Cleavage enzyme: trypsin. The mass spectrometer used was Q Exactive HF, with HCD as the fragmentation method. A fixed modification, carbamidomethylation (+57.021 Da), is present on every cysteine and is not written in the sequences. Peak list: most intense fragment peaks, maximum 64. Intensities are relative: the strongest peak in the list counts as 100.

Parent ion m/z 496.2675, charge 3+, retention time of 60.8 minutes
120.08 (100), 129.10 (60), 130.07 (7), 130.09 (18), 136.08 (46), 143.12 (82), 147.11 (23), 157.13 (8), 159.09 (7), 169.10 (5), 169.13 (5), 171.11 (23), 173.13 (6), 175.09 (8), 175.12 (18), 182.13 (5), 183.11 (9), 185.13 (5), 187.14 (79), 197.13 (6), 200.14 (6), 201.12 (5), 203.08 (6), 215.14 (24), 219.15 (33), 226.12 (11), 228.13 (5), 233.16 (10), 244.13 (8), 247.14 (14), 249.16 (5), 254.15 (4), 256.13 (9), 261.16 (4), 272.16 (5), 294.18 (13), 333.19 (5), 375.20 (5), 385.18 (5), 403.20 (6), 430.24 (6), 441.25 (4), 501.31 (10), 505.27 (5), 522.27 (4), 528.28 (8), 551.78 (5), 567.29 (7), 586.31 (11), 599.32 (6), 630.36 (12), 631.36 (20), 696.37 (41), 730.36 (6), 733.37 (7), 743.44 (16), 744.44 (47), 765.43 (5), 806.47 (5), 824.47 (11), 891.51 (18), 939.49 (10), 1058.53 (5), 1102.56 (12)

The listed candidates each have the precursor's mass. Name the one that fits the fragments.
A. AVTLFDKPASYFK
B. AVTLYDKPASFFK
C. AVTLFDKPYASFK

Chosen: B (AVTLYDKPASFFK).

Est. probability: 99%
Annotated peaks:
147.11 y1
294.18 y2
441.25 y3
528.28 y4
599.32 y5
696.37 y6
824.47 y7
939.49 y8
1102.56 y9
551.78 y9++
171.11 b2
129.10 y1-H2O
130.09 y1-NH3
256.13 y4-NH3++
254.15 b3-H2O
143.12 a2
169.10 int PA
173.13 int VT-CO
183.11 int VT-H2O
187.14 int TL-CO
197.13 int TL-H2O
201.12 int VT
215.14 int TL
244.13 int DK
403.20 int PASF
120.08 imm(F)
136.08 imm(Y)